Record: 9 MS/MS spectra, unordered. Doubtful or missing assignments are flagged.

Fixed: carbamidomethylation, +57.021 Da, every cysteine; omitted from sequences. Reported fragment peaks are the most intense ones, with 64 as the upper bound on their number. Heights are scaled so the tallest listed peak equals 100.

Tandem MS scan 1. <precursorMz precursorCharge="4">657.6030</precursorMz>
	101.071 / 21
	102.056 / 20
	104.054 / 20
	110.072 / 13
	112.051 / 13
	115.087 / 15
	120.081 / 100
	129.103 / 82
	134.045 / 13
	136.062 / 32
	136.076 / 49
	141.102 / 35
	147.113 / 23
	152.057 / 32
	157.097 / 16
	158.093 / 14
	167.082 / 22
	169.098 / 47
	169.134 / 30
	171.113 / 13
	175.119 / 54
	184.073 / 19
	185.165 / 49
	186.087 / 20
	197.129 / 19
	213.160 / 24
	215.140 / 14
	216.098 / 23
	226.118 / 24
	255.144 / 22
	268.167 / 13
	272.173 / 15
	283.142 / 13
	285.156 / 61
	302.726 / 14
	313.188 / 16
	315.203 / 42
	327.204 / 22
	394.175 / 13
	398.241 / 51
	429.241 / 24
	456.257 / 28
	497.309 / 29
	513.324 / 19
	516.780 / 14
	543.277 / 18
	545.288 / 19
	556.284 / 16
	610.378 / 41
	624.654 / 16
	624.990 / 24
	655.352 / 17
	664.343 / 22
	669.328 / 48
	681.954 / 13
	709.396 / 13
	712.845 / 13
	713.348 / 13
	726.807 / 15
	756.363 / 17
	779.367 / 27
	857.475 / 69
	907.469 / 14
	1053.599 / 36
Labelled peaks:
m/z 102.06: imm. E
m/z 129.10: y1-H2O
m/z 147.11: y1
m/z 185.17: a2
m/z 213.16: b2
m/z 268.17: int PAV
m/z 285.16: int VNA
m/z 313.19: int PSK
m/z 315.20: y3
m/z 327.20: b3
m/z 398.24: b4
m/z 429.24: y8^2
m/z 497.31: b5
m/z 543.28: int PSKTE
m/z 857.48: y8
m/z 1053.60: y10
Top candidate: IVNAVLPAVGGSVTNT[Phospho]PVPSKTEPAK selected as M+1
Chance of being right: 0.40
Alternative assignments: IVNAVLPAVGGS[Phospho]VTNTPVPSKTEPAK selected as M+1 (0.35); IVNAVLPAVGGSVT[Phospho]NTPVPSKTEPAK selected as M+1 (0.15)

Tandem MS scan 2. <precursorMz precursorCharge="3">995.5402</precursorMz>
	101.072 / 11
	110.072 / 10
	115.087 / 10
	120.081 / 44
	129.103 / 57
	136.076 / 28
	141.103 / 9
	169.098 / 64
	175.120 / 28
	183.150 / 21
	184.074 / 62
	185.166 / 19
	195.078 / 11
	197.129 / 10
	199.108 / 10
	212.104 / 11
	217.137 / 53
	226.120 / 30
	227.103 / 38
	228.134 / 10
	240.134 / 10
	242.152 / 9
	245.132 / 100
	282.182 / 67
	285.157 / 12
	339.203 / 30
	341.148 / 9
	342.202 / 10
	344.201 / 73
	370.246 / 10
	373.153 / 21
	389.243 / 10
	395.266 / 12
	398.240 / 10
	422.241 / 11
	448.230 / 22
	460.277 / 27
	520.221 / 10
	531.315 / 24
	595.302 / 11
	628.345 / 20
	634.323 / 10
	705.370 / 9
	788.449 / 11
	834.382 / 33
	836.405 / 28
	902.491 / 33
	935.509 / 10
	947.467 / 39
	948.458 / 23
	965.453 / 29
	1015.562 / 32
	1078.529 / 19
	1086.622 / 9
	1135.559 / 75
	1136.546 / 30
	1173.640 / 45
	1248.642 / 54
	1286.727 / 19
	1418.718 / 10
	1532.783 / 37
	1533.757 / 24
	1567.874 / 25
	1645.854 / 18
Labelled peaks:
m/z 101.07: imm. Q
m/z 120.08: imm. F
m/z 129.10: y1-H2O
m/z 183.15: a2
m/z 242.15: int AVA
m/z 282.18: int PAL
m/z 339.20: b3
m/z 341.15: int NPE
m/z 342.20: y7-H2O^2
m/z 373.15: int PQM[Oxidation]
m/z 389.24: y3
m/z 395.27: int PALL
m/z 422.24: b4-CH4SO
m/z 460.28: y4
m/z 520.22: int PQM[Oxidation]F
m/z 531.32: y5
m/z 595.30: b10^2
m/z 788.45: y8
m/z 834.38: b7
m/z 902.49: y9
m/z 947.47: b8
m/z 1015.56: y10
m/z 1086.62: y11
m/z 1173.64: y12
m/z 1286.73: y13
Top candidate: LPQM[Oxidation]FSNIKNPEPALLSALNSAVAALEK selected as M+2
Chance of being right: 0.90
Alternative assignments: none

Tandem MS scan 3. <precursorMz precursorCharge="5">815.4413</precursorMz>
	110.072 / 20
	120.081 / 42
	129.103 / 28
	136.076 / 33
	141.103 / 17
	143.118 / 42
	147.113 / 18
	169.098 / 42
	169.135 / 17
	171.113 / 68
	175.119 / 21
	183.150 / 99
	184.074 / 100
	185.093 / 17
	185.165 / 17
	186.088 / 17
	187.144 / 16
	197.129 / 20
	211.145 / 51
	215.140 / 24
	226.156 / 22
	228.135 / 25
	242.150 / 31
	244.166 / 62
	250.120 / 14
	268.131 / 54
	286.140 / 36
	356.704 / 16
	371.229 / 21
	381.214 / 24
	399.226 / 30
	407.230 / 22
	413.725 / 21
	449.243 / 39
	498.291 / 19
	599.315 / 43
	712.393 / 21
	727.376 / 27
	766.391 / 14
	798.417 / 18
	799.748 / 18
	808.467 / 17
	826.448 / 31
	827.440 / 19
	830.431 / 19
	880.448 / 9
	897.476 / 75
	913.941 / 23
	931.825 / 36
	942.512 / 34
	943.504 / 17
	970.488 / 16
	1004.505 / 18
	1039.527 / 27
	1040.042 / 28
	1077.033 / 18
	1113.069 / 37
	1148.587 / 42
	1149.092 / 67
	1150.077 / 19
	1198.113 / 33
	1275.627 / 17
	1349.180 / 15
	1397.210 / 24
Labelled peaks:
m/z 110.07: imm. H
m/z 120.08: imm. F
m/z 129.10: y1-H2O
m/z 136.08: imm. Y
m/z 141.10: int AP-CO
m/z 143.12: a2
m/z 147.11: y1
m/z 169.10: int AP
m/z 171.11: b2
m/z 183.15: int PL-CO
m/z 185.09: int PS
m/z 186.09: int NA
m/z 187.14: int TI-CO
m/z 197.13: int TI-H2O
m/z 211.15: int PL
m/z 215.14: int TI
m/z 226.16: y2-H2O
m/z 228.14: int IN
m/z 242.15: b3
m/z 244.17: y2
m/z 268.13: int PST-H2O
m/z 286.14: int PST
m/z 399.23: int LPST
m/z 407.23: y3
m/z 498.29: int PSTIV
m/z 599.32: b7
m/z 712.39: b8
m/z 727.38: y6-NH3
m/z 826.45: b9
m/z 827.44: y7-H2O
m/z 880.45: b10-NH3
m/z 897.48: b10
m/z 931.83: y25^3
m/z 942.51: y8
m/z 1039.53: y18^2
m/z 1113.07: y19^2
m/z 1148.59: y20^2
m/z 1149.09: y20^2 13C
m/z 1198.11: y21^2
m/z 1397.21: y25^2
Top candidate: VAAASQAINAVAPLPSTIVAFACHAVNVLRDPTHSLYPK selected as M+3
Chance of being right: 0.90
Alternative assignments: none

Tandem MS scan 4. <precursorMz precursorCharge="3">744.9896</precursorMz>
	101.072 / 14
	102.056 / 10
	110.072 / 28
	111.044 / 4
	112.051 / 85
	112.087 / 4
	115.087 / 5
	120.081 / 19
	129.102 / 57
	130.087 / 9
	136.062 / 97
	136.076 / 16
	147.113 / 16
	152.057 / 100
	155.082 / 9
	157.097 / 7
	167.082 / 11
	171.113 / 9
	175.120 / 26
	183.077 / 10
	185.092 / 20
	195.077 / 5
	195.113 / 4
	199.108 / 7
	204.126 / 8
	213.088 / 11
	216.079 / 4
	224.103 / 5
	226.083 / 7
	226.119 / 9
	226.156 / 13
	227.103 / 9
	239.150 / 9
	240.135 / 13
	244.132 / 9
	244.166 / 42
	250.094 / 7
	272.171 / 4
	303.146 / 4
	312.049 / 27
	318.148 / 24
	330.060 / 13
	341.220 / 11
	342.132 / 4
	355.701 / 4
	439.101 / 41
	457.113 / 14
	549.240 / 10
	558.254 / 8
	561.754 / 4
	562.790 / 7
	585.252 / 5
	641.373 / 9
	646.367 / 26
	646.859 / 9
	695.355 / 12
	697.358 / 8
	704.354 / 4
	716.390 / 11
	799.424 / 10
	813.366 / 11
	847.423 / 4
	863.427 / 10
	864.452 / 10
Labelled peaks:
m/z 101.07: imm. Q
m/z 102.06: imm. E
m/z 120.08: imm. F
m/z 129.10: y1-H2O
m/z 130.09: y1-NH3
m/z 147.11: y1
m/z 185.09: a2
m/z 195.08: b2-H2O
m/z 213.09: b2
m/z 226.16: y2-H2O
m/z 227.10: b4-NH3^2
m/z 244.17: y2
m/z 342.13: b3
m/z 585.25: b5
m/z 716.39: y6
m/z 813.37: b7
m/z 863.43: y7
Top candidate: DPEKDDINS[Phospho]FQM[Oxidation]TDQKPK selected as M+1
Chance of being right: 0.85
Alternative assignments: none

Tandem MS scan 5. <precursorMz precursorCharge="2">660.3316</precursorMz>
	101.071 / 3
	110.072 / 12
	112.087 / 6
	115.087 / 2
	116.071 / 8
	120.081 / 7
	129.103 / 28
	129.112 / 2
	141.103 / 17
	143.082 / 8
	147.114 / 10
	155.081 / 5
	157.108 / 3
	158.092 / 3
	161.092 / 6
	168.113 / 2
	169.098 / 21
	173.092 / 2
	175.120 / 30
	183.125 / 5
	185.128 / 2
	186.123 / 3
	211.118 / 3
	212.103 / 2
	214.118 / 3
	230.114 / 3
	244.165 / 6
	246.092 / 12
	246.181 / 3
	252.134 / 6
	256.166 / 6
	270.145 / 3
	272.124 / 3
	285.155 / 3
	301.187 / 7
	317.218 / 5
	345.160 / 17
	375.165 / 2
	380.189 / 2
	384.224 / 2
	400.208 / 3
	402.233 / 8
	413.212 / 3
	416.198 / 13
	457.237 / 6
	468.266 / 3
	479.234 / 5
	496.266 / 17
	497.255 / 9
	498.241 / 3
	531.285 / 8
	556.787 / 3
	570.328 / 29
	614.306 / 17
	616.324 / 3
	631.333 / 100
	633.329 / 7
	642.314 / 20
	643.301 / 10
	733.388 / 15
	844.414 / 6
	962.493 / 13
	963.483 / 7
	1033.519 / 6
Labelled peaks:
m/z 101.07: imm. Q
m/z 129.10: y1-H2O
m/z 147.11: y1
m/z 161.09: a2
m/z 244.17: y2
m/z 301.19: y3
m/z 384.22: y4-H2O
m/z 402.23: y4
m/z 556.79: y11-H2O^2
m/z 570.33: y6
m/z 616.32: y12^2
m/z 733.39: y7
m/z 844.41: y8-NH3
m/z 962.49: y9
m/z 1033.52: y10
Top candidate: STPATQYPATGPK selected as M+1
Chance of being right: 0.99
Alternative assignments: none

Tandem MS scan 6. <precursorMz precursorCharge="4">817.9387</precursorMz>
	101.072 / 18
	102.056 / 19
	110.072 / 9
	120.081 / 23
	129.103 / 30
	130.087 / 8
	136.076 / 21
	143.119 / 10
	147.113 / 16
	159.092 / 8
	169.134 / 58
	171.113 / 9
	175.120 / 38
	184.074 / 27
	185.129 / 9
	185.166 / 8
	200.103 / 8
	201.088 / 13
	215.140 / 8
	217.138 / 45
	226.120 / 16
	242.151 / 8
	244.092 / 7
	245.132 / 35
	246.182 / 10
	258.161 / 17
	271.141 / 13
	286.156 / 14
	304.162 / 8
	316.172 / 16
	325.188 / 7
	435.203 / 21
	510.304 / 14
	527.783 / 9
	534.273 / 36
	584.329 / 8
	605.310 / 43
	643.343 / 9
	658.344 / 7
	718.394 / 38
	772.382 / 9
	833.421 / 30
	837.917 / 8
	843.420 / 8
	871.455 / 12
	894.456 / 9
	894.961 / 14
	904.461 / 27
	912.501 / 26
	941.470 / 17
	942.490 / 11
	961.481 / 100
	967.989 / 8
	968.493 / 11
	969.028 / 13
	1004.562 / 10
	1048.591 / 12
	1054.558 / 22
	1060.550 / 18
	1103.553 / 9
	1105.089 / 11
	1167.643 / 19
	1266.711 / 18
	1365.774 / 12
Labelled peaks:
m/z 101.07: imm. Q
m/z 102.06: imm. E
m/z 143.12: int GI-CO
m/z 171.11: int GI
m/z 175.12: y1
m/z 185.13: int LA
m/z 201.09: int AE
m/z 215.14: int IT
m/z 226.12: b3-NH3
m/z 244.09: int GAD
m/z 286.16: y2-H2O
m/z 304.16: y2
m/z 325.19: int GPGI
m/z 435.20: y3
m/z 510.30: b6
m/z 527.78: b11^2
m/z 534.27: y4
m/z 584.33: b12^2
m/z 605.31: y5
m/z 718.39: y6
m/z 833.42: y7
m/z 894.96: y17^2
m/z 904.46: y8
m/z 912.50: b18^2
m/z 941.47: b10
m/z 961.48: y9
m/z 1004.56: b20^2
m/z 1054.56: b11
m/z 1060.55: y10
m/z 1167.64: b12
m/z 1266.71: b13
m/z 1365.77: b14
Top candidate: KGGPGITQSDLLVVNKTDLAEAVGADLAVMER selected as M+1
Chance of being right: 0.99
Alternative assignments: none

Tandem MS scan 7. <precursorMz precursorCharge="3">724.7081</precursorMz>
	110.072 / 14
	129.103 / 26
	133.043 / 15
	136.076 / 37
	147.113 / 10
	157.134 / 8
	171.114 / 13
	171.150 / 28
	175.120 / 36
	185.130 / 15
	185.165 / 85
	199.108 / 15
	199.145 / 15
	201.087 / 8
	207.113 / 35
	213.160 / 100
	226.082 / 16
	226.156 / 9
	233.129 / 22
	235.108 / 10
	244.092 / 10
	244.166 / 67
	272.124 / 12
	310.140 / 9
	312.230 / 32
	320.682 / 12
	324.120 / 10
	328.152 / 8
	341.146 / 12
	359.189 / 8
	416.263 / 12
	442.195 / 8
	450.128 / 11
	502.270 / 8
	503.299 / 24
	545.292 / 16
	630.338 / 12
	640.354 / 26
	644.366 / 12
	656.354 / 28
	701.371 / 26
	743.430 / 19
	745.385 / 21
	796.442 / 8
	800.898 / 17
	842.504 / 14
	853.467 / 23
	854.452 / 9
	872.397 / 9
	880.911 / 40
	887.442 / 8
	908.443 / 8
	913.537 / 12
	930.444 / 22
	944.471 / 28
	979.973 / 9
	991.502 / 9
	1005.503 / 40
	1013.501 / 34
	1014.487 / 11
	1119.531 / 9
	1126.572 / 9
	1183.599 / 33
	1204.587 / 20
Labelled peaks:
m/z 110.07: imm. H
m/z 133.04: imm. C(cam)
m/z 157.13: int LA-CO
m/z 171.11: int GL
m/z 171.15: int VV-CO
m/z 175.12: y1
m/z 185.13: int LA
m/z 185.17: a2
m/z 199.15: int VV
m/z 213.16: b2
m/z 312.23: b3
m/z 320.68: y6^2
m/z 416.26: y4
m/z 450.13: int CSSD
m/z 503.30: y5
m/z 640.35: y6
m/z 656.35: y13^2
m/z 745.39: b7
m/z 796.44: y8
m/z 800.90: y16^2
m/z 853.47: y9
m/z 872.40: y17-NH3^2
m/z 880.91: y17^2
m/z 930.44: y18^2
m/z 979.97: y19^2
m/z 1013.50: y10
m/z 1126.57: y11
m/z 1183.60: y12
Top candidate: LVVVCSSDKGLCGGVHSGLAR selected as M+1
Chance of being right: 0.99
Alternative assignments: none

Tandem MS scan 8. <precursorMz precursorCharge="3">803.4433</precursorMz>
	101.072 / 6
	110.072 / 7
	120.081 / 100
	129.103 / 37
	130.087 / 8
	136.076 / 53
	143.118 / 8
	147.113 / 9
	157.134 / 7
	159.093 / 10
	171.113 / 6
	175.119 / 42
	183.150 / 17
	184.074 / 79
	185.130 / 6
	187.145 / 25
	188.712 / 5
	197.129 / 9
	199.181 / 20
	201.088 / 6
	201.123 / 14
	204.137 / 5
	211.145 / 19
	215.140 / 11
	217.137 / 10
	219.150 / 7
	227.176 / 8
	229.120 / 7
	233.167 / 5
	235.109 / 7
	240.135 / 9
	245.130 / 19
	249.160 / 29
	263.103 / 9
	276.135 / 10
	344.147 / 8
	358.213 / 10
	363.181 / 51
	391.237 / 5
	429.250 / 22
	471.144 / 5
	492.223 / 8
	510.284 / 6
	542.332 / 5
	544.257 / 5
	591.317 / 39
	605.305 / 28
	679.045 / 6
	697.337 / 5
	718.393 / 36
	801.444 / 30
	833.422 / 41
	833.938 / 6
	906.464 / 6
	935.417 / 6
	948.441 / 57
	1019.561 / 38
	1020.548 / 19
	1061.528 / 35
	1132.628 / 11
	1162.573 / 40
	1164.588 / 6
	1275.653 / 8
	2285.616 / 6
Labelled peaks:
m/z 120.08: imm. F
m/z 136.08: imm. Y
m/z 143.12: int GI-CO
m/z 157.13: int AI-CO
m/z 171.11: int GI
m/z 175.12: y1
m/z 183.15: int IP-CO
m/z 185.13: int AI
m/z 187.15: int LT-CO
m/z 197.13: int LT-H2O
m/z 199.18: int IL-CO
m/z 201.12: int LD-CO
m/z 211.15: int IP
m/z 215.14: int LT
m/z 227.18: int IL
m/z 229.12: int LD
m/z 240.14: b2-H2O
m/z 344.15: int LDD
m/z 358.21: int PIF
m/z 363.18: y3
m/z 429.25: int PIFA
m/z 492.22: y4
m/z 510.28: b9^2
m/z 542.33: int PIFAI
m/z 591.32: b5
m/z 605.31: y5
m/z 718.39: y6
m/z 801.44: b7
m/z 833.42: y7
m/z 948.44: y8
m/z 1019.56: b9
m/z 1061.53: y9
m/z 1132.63: b10
m/z 1162.57: y10
m/z 1275.65: y11
Top candidate: KEYGIPIFAILTLDDIIEGMR selected as M+1
Chance of being right: 0.99
Alternative assignments: none

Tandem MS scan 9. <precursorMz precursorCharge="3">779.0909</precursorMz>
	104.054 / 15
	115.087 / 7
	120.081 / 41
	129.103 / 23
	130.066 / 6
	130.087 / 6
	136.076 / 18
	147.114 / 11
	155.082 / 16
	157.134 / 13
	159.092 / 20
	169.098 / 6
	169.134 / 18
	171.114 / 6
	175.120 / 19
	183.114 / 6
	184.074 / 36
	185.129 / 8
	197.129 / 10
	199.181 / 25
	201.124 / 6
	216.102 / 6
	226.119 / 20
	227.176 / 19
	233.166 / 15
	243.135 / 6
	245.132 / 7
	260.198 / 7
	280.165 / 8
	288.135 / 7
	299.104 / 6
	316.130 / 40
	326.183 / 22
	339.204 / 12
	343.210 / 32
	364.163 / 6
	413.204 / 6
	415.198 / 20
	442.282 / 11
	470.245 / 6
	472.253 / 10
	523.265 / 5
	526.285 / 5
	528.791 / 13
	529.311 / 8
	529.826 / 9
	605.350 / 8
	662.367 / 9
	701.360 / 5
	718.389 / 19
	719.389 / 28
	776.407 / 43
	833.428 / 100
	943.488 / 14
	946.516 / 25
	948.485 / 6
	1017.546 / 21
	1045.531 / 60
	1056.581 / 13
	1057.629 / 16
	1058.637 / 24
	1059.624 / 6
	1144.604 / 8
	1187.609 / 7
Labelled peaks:
m/z 104.05: imm. M
m/z 120.08: imm. F
m/z 136.08: imm. Y
m/z 157.13: int IA-CO
m/z 169.10: int PA
m/z 169.13: int VP-CO
m/z 171.11: int IG
m/z 175.12: y1
m/z 185.13: int IA
m/z 197.13: int VP
m/z 199.18: a2
m/z 226.12: int PQ
m/z 227.18: b2
m/z 243.14: int LE
m/z 326.18: y3-NH3
m/z 339.20: int PQL
m/z 343.21: y3
m/z 442.28: y4
m/z 605.35: y5
m/z 662.37: y6
m/z 701.36: b6-NH3
m/z 718.39: b6
m/z 719.39: y7
m/z 776.41: y8
m/z 833.43: y9
m/z 943.49: b8
m/z 946.52: y10
m/z 1017.55: y11
m/z 1045.53: y20-NH3^2
m/z 1056.58: b9
Top candidate: ILETFNPQLM[Oxidation]IAIGGGGYVPAR selected as M+2
Chance of being right: 0.99
Alternative assignments: none

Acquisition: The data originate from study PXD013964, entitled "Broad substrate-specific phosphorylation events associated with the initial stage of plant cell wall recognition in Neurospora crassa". Sample source (organism): Neurospora crassa. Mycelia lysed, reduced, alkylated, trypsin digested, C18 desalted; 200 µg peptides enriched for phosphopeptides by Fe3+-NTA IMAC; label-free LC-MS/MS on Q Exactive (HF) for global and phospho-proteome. Proteins were proteolysed with trypsin.